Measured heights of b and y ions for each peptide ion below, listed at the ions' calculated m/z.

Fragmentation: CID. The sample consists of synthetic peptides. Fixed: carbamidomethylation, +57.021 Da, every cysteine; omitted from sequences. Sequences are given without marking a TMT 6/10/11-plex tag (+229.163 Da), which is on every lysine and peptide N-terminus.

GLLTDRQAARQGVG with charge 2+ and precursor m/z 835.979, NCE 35
287.192 2 b(1)
400.276 8 b(2)
471.765 15 y(9)++
507.301 2 b(7)++
513.360 8 b(3)
516.289 3 y(5)
542.819 2 b(8)++
578.338 2 b(9)++
579.802 1 y(11)++
587.326 4 y(6)
614.407 7 b(4)
636.344 2 y(12)++
656.388 18 b(10)++
658.363 6 y(7)
692.886 6 y(13)++
720.418 6 b(11)++
729.434 100 b(5)
748.928 16 b(12)++
786.422 12 y(8)
798.463 25 b(13)++
885.536 5 b(6)
942.523 66 y(9)
1013.594 2 b(7)
1057.550 2 y(10)
1084.631 3 b(8)
1155.668 3 b(9)
1158.597 2 y(11)
1311.769 1 b(10)
1496.849 3 b(12)

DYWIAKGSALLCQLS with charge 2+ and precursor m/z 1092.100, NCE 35
345.197 5 b(1)
507.223 8 y(4)
508.260 10 b(2)
620.307 5 y(5)
646.874 5 b(7)++
653.374 2 y(10)++
688.892 2 y(11)++
690.390 34 b(8)++
694.340 17 b(3)
725.908 26 b(9)++
745.434 3 y(12)++
782.450 35 b(10)++
807.424 16 b(4)
838.474 37 y(13)++
878.461 13 b(5)
891.460 7 y(8)
919.008 52 b(12)++
920.005 10 y(14)++
948.482 4 y(9)
983.037 86 b(13)++
1039.579 100 b(14)++
1235.719 11 b(6)
1292.740 2 b(7)
1305.740 8 y(10)
1376.777 14 y(11)
1379.772 6 b(8)
1450.809 13 b(9)
1489.861 5 y(12)
1563.894 9 b(10)
1675.940 2 y(13)
1676.978 14 b(11)
1839.004 5 y(14)

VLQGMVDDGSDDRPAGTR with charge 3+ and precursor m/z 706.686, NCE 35
251.143 2 y(5)++
276.167 1 y(2)
329.239 68 b(1)
333.188 2 y(3)
386.707 52 y(7)++
404.225 8 y(4)
442.323 9 b(2)
444.220 5 y(8)++
487.736 2 y(9)++
501.278 28 y(5)
516.247 100 y(10)++
570.381 12 b(3)
573.760 51 y(11)++
627.403 13 b(4)
631.274 6 y(12)++
657.379 12 y(6)
680.808 23 y(13)++
746.328 4 y(14)++
758.443 16 b(5)
772.406 7 y(7)
774.839 9 y(15)++
809.391 16 b(13)++
838.868 6 y(16)++
857.512 12 b(6)
887.433 4 y(8)
893.436 4 b(15)++
895.410 23 y(17)++
921.946 4 b(16)++
972.539 49 b(7)
974.465 8 y(9)
1031.486 2 y(10)
1087.566 55 b(8)
1144.587 1 b(9)
1146.513 1 y(11)
1231.619 1 b(10)
1346.646 17 b(11)
1461.673 12 b(12)

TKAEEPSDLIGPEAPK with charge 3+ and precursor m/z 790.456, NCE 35
376.276 6 y(1)
385.734 5 y(5)++
414.245 2 y(6)++
444.781 7 b(4)++
473.328 42 y(2)
509.303 15 b(5)++
544.366 13 y(3)
557.829 1 b(6)++
601.345 3 b(7)++
658.859 100 b(8)++
673.408 3 y(4)
676.885 2 y(11)++
715.401 95 b(9)++
770.461 35 y(5)
771.943 70 b(10)++
800.453 31 b(11)++
827.482 65 y(6)
848.980 2 b(12)++
888.555 2 b(4)
913.501 17 b(13)++
940.567 11 y(7)
949.020 18 b(14)++
1017.598 7 b(5)
1053.651 11 y(8)
1316.710 2 b(8)
1352.762 2 y(11)
1429.794 3 b(9)
1542.878 6 b(10)
1599.899 5 b(11)